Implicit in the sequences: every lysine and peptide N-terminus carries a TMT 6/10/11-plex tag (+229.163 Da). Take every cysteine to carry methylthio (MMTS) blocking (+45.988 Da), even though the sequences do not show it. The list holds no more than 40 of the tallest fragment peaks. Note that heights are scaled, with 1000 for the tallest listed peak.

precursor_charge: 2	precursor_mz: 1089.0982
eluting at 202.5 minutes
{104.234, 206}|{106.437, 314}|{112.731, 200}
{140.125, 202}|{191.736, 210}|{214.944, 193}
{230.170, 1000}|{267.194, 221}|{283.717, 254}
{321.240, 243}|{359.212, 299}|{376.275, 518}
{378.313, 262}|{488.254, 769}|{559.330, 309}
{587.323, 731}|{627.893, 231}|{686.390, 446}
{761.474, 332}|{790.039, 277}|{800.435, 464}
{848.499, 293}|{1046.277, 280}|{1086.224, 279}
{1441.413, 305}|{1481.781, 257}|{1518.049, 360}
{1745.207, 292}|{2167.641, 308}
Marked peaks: 230.17 cleaved tag, 359.21 b1, 376.28 y1, 488.25 b2, 559.33 a3, 587.32 b3, 686.39 b4, 761.47 y5, 800.44 b5, 848.50 y6
What it could be:
  EEVVNLETWSQGSLK: very strong, 99%
Formula: C91[13C]8H159N21[15N]2O31; Precursor mass error: +1.7 ppm; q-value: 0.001; Source protein: glutathione transferase (GSTP1, G1U9R0); Protein's organism: Oryctolagus cuniculus; Precursor neutral mass: 2176.182 Da

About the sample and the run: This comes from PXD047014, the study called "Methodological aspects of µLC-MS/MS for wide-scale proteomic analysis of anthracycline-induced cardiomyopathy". The material is from Oryctolagus cuniculus. Experimental condition: strain: New Zealand White; material: left ventricular myocardium; tmt channels: daunorubicin-treated and saline control, 3 animals each. Protease used: trypsin. The mass spectrometer used was Q Exactive, with HCD as the fragmentation method.